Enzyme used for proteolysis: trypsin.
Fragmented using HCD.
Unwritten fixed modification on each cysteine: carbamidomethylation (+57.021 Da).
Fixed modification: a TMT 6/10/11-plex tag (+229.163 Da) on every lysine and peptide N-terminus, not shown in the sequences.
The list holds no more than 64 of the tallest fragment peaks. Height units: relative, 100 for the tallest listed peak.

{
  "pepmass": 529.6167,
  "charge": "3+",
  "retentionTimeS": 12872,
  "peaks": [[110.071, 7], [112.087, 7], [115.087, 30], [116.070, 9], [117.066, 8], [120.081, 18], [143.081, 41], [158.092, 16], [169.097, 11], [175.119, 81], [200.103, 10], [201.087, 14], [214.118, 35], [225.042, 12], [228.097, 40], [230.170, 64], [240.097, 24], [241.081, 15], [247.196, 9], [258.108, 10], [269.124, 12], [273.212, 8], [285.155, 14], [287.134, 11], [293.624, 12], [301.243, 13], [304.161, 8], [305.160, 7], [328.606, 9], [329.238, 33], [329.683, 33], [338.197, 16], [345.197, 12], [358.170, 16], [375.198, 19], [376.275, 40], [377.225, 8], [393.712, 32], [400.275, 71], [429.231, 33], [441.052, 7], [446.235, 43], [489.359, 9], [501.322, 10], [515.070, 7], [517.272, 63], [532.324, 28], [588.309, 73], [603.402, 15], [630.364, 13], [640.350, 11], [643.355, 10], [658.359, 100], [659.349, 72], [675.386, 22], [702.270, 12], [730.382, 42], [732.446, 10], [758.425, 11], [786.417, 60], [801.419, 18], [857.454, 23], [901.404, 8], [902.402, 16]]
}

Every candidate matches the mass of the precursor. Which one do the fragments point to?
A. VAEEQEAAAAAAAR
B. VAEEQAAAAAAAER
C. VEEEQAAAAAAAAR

VAEEQAAAAAAAER, option B. b and y ions matched to peaks: 6 for A, 14 for B and 2 for C.

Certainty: 0.99
Ions assigned: 112.087: imm R-NH3, 115.087: int AA-CO, 143.081: int AA, 158.092: y(1)-NH3, 175.119: y(1), 200.103: int QA, 201.087: int AE, 214.118: int AAA, 230.170: tag ion, 240.097: int EQ-H2O, 258.108: int EQ, 285.155: int AAAA, 287.134: y(2)-NH3, 301.243: a(1), 304.161: y(2), 329.238: b(1), 358.170: y(3)-NH3, 375.198: y(3), 400.275: b(2), 446.235: y(4), 501.322: a(3), 517.272: y(5), 588.309: y(6), 630.364: a(4), 640.350: b(4)-H2O, 658.359: b(4), 659.349: y(7), 730.382: y(8), 758.425: a(5), 786.417: b(5), 801.419: y(9), 857.454: b(6)